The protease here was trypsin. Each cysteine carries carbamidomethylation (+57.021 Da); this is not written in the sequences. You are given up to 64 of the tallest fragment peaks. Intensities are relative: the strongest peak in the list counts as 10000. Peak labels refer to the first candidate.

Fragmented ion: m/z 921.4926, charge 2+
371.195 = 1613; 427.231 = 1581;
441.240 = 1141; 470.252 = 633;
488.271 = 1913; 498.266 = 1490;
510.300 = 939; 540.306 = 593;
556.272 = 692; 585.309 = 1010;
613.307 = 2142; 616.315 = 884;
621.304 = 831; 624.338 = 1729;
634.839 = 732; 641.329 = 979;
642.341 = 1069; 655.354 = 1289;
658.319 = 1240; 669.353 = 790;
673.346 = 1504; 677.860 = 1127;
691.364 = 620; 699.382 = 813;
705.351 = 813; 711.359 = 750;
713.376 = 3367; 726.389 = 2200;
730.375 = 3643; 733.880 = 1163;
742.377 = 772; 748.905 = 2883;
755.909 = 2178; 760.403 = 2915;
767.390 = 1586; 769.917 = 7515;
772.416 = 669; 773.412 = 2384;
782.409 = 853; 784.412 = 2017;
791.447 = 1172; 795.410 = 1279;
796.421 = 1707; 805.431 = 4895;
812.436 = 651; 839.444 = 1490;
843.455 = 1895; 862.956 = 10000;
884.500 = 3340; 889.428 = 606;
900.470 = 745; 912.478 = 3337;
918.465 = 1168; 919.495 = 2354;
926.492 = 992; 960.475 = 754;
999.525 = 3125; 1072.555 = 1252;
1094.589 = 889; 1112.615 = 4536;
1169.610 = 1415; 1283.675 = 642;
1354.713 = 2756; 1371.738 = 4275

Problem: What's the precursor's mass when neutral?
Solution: 1840.971 Da, found by subtracting 1.00728 from the m/z and multiplying the difference by 2.

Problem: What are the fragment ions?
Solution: y4-H2O = 470.252, y4 = 488.271, b6 = 510.300, b12^2 = 585.309, b7 = 624.338, b14^2 = 642.341, y7-H2O = 655.354, y13-NH3^2 = 658.319, b15-NH3^2 = 669.353, y7 = 673.346, b15^2 = 677.860, y8 = 730.375, y15-NH3^2 = 742.377, b16^2 = 769.917, b17-H2O^2 = 796.421, b17^2 = 805.431, y9 = 843.455, b18^2 = 862.956, b9 = 884.500, prec-H2O^2 = 912.478, b10 = 999.525, b11-H2O = 1094.589, b11 = 1112.615, b12 = 1169.610, b14 = 1283.675, b15 = 1354.713

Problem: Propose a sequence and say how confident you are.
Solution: VGGKPANFLDIGGGAK(+56.03)ADV (0.90)

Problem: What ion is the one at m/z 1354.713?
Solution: m/z 1354.713 corresponds to b15, i.e. the first 15 residues (VGGKPANFLDIGGGA), charge 1+.

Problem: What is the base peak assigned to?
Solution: m/z 862.956 is assigned as b18^2, that is, the first 18 residues (VGGKPANFLDIGGGAKAD), charge 2+.